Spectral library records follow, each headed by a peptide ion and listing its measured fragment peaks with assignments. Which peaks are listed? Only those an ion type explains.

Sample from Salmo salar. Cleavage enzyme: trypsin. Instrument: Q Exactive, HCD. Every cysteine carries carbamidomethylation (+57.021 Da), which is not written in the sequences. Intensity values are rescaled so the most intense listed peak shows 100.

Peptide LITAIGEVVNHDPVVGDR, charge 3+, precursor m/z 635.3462
- 110.07:5 Imm-H
- 145.10:11 internal TA-CO
- 171.11:4 internal IG
- 173.09:16 internal TA
- 175.12:23 y1+
- 187.07:6 internal GE
- 199.18:100 a2+
- 201.12:5 internal EV-CO
- 215.14:3 internal IT
- 227.18:31 b2+
- 229.12:5 internal EV
- 268.17:5 internal ITA-H2O
- 286.14:12 internal GEV
- 286.18:7 internal ITA
- 300.16:4 internal IGE
- 310.21:7 b3-H2O+
- 328.22:7 b3+
- 347.17:10 y3+
- 381.25:8 b4-H2O+
- 399.26:5 b4+
- 446.24:6 y4+
- 504.75:8 y9++
- 554.28:4 y10++
- 603.82:7 y11++
- 642.36:63 y6+
- 688.33:5 y13-NH3++
- 696.85:15 y13++
- 753.39:8 y14++
- 757.38:9 y7+
- 788.90:5 y15++
- 830.92:4 y16-NH3++
- 839.43:16 y16++
- 894.43:14 y8+
- 1008.48:11 y9+
- 1107.56:9 y10+
Match confidence: secure, 99%

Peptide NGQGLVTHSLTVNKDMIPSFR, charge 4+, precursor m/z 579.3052
- 101.07:11 Imm-Q
- 104.05:4 Imm-M
- 110.07:12 Imm-H
- 120.08:12 Imm-F
- 143.12:8 internal GL-CO
- 144.08:11 a2+
- 155.05:6 b2-NH3+
- 171.11:7 internal GL
- 172.07:28 b2+
- 173.13:13 internal VT-CO
- 175.12:12 y1+
- 183.11:5 internal VT-H2O
- 186.09:10 internal GQ
- 201.12:9 internal VT
- 207.11:20 internal SF-CO
- 235.11:7 internal SF
- 239.11:7 internal TH
- 243.11:4 internal GQG
- 243.15:5 internal NK
- 253.64:13 y4++
- 283.10:9 b3-NH3+
- 300.13:7 b3+
- 409.22:7 y3+
- 488.26:4 y4-H2O+
- 506.27:100 y4+
- 548.95:5 y14+++
- 619.36:13 y5+
- 654.34:4 y11++
- 745.88:4 y13-NH3++
- 750.40:25 y6+
- 754.40:9 y13++
- 822.93:4 y14++
- 823.42:5 y14++ isotope
- 865.43:30 y7+
- 873.45:7 y15++
- 993.52:4 y8+
Match confidence: secure, 99%